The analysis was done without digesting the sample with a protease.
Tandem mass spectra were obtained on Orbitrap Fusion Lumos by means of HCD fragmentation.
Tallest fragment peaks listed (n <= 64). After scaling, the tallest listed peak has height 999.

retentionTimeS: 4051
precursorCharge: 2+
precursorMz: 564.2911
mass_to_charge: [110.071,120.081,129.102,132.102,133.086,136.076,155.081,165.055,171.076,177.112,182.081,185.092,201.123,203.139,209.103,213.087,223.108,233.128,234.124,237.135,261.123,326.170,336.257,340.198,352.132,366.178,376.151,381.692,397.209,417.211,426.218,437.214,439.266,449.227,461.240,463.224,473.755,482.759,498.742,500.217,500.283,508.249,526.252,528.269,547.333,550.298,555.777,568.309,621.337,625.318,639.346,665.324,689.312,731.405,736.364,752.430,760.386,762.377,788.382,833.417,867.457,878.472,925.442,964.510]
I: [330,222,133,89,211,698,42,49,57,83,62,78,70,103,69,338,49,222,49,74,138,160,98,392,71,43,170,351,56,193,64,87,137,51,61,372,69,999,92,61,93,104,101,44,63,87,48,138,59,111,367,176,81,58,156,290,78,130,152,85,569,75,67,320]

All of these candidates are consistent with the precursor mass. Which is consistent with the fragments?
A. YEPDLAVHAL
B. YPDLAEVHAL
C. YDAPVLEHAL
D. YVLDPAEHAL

Which one? B, YPDLAEVHAL. b and y ions matched: 11 for A, 17 for B, 9 for C and 9 for D.

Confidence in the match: 99%
Marked peaks: 482.759: y9++, 136.076: imm(Y), 867.457: y8, 340.198: y3, 463.224: b8++, 639.346: y6, 213.087: int PD, 110.071: imm(H), 964.510: y9, 752.430: y7, 233.128: a2, 376.151: b3, 326.170: int PDL, 788.382: b7, 568.309: y5, 261.123: b2, 439.266: y4, 625.318: int PDLAEV, 203.139: y2, 526.252: int PDLAE, 498.742: b9++, 132.102: y1, 437.214: int AEVH, 550.298: y5-H2O, 689.312: b6, 185.092: int PD-CO, 760.386: a7, 237.135: int VH, 209.103: int HA, 473.755: y9-H2O++, 925.442: b8, 621.337: y6-H2O, 397.209: int PDLA, 555.777: p-NH3++, 366.178: int EVH